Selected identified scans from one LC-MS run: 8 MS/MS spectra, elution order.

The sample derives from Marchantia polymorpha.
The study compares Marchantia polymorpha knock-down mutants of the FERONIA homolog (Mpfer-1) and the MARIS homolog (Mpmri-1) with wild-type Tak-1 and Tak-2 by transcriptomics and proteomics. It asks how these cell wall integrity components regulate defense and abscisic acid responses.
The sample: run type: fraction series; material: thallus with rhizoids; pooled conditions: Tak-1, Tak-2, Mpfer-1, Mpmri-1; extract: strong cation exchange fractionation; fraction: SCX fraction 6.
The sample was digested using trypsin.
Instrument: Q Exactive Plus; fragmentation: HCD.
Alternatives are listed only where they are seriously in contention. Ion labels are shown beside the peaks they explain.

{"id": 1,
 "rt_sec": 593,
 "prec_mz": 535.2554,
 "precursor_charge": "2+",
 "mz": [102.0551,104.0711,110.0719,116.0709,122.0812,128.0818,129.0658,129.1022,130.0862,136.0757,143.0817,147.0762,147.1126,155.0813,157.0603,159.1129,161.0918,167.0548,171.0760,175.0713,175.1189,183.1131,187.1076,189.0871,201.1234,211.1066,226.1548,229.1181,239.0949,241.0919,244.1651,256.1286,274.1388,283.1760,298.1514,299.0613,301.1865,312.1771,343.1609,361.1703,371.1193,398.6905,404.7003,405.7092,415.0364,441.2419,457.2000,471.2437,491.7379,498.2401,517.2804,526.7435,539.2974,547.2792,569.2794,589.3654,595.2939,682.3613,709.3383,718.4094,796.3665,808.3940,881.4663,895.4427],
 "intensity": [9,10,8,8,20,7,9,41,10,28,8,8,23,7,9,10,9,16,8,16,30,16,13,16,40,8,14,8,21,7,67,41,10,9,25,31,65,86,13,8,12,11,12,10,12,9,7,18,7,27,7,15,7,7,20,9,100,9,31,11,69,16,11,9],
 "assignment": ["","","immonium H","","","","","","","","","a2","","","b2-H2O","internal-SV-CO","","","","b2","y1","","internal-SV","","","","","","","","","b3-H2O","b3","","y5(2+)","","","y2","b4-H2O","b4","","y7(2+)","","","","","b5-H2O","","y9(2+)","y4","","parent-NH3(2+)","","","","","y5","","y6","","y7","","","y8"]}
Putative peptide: SSVSNPADHR, probability 0.99

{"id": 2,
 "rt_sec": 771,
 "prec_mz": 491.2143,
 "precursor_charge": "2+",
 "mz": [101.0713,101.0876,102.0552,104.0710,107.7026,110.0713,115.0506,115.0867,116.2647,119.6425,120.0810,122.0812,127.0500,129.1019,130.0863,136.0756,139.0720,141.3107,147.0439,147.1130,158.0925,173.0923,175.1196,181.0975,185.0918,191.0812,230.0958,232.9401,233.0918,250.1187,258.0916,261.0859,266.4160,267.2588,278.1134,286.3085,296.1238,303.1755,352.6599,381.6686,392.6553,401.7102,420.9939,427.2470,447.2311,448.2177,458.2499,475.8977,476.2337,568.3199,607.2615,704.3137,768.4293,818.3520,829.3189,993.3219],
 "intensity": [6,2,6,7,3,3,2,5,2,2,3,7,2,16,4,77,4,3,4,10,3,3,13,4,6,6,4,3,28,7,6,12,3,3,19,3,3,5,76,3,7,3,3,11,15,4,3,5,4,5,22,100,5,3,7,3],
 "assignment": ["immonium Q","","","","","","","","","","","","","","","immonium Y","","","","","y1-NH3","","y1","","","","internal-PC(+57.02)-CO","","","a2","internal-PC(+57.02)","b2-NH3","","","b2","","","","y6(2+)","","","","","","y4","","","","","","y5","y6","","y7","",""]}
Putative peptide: YNPC(+57.02)GQSR, probability 0.99

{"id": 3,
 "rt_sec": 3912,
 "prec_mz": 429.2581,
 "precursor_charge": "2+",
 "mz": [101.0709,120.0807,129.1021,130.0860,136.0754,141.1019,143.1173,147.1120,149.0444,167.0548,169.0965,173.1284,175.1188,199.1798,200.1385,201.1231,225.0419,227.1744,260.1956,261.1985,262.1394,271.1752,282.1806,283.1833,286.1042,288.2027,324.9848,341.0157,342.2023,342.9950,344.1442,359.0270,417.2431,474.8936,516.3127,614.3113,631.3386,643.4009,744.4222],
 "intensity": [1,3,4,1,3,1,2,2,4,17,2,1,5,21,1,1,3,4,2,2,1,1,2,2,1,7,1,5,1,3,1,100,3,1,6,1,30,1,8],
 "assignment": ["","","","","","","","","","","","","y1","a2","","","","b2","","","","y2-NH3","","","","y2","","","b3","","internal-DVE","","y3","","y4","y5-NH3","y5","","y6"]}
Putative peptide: LLDVEIR, probability 0.99

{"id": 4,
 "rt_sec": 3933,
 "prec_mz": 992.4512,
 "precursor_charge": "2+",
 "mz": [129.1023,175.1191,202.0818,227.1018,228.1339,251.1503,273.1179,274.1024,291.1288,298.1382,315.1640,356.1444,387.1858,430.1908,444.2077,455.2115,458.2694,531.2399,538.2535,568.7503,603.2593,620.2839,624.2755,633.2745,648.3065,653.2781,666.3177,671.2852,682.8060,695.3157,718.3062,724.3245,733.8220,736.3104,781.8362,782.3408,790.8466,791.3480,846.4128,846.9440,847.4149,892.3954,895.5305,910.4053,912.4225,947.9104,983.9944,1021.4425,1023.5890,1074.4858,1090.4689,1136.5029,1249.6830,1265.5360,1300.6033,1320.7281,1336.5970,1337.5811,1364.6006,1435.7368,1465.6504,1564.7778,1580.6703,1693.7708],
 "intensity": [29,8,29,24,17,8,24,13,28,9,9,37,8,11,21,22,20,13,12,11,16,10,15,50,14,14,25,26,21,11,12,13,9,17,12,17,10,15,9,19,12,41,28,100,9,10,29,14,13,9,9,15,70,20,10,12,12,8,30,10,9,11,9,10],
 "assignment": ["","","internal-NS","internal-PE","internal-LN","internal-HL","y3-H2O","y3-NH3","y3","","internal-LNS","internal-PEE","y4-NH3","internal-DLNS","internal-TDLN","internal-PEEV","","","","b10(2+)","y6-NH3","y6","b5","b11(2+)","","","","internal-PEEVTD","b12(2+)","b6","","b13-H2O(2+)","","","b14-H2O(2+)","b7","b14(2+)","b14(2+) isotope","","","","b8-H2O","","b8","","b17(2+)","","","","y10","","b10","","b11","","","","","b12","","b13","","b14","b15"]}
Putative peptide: M(+15.99)PHLEASQPEEVTDLNSA, probability 0.99
Likely co-fragmented peptide: EYKEDAPEGAPLLNPSVR, 2+, precursor 993.00. Ions: y1 175.1191, y4 458.2694, b6 736.3104, y8 895.5305, y10 1023.5890, y12 1249.6830, b12 1300.6033, y14 1435.7368, y15 1564.7778

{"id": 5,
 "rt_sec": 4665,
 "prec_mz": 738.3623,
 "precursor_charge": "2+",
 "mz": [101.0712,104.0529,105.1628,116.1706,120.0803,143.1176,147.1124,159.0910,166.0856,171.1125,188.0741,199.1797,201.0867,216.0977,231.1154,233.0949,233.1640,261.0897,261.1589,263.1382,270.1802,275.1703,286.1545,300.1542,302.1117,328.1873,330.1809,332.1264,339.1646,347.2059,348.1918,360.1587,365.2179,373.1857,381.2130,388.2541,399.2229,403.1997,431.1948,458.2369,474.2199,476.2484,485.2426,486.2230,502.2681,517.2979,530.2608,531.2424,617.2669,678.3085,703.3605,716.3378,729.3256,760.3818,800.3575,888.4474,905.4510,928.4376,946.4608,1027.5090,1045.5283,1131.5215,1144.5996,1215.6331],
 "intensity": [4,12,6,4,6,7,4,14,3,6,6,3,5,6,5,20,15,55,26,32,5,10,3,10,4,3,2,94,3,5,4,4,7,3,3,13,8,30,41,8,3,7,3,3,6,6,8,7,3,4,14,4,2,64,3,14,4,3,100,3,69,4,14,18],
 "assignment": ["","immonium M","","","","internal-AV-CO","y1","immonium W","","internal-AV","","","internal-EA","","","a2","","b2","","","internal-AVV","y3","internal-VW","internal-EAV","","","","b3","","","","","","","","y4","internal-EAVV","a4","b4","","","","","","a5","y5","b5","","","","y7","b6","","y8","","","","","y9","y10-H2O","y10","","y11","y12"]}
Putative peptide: MEAVVWGGEELGAK, probability 0.99

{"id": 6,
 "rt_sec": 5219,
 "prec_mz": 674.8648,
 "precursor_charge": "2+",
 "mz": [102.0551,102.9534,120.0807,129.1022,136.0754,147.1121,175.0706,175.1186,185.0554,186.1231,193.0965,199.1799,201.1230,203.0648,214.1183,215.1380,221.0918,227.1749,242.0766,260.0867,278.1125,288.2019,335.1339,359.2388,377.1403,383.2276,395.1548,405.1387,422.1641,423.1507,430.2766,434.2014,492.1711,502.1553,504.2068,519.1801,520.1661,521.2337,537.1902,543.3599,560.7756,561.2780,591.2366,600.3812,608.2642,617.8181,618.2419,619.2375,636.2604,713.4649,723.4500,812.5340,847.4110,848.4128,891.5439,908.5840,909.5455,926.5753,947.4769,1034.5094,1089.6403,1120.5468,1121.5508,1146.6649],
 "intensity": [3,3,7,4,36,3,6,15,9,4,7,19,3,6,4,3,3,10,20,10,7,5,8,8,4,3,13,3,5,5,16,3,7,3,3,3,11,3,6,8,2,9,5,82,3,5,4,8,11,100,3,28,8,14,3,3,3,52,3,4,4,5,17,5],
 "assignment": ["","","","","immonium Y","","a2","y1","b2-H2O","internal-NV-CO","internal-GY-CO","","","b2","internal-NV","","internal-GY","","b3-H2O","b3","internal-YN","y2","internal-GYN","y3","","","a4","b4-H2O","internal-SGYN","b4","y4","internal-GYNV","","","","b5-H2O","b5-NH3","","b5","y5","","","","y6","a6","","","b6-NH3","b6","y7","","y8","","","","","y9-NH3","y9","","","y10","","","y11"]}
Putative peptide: DSGYNVLGLAALR, probability 0.99

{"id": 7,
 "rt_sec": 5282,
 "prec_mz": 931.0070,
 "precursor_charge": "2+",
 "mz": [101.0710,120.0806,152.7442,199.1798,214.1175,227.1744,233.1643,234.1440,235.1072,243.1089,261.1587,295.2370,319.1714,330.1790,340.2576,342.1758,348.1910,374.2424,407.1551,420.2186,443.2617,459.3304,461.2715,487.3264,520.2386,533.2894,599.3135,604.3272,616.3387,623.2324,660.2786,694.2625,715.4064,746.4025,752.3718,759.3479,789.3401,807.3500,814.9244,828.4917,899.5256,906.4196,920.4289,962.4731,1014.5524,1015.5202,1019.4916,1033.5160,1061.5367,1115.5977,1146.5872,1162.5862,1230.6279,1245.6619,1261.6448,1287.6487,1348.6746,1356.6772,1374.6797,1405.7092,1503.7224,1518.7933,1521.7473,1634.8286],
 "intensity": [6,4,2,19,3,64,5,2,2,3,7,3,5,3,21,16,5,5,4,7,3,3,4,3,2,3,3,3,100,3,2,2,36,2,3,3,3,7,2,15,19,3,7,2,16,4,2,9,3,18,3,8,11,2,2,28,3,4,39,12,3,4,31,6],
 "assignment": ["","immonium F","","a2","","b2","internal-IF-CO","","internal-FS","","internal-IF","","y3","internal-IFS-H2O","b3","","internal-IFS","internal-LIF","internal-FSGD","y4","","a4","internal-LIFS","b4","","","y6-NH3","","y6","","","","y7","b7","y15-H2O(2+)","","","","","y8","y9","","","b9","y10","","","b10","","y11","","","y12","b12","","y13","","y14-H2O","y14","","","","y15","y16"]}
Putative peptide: ILIFSGDTDAIVPVTGSR, probability 0.99
Likely co-fragmented peptide: VNQIGSVTESIQAALDSK, 2+, precursor 930.49. Ions: b2 214.1175, y2 234.1440, b3 342.1758, y5 533.2894, y6 604.3272, y10 1061.5367, y11 1162.5862, y14 1405.7092, y15 1518.7933

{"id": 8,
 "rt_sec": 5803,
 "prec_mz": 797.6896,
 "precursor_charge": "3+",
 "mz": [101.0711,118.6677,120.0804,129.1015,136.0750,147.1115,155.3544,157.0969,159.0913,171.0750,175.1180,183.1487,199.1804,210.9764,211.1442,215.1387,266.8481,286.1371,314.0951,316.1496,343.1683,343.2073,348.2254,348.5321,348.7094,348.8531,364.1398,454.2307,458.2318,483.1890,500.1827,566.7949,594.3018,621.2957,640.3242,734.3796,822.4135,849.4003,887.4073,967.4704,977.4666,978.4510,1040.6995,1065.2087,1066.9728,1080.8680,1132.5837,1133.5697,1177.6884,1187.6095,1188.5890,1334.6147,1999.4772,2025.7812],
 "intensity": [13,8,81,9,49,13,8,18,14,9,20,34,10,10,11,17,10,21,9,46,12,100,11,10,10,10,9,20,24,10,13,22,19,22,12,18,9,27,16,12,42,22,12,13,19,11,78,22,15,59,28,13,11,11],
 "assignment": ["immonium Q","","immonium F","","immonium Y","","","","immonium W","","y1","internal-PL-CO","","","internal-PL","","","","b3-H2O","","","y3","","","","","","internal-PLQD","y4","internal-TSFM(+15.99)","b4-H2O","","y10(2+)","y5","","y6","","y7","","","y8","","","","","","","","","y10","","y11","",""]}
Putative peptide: ESDWGFTSFM(+15.99)PLQDLYDPAR, probability 0.90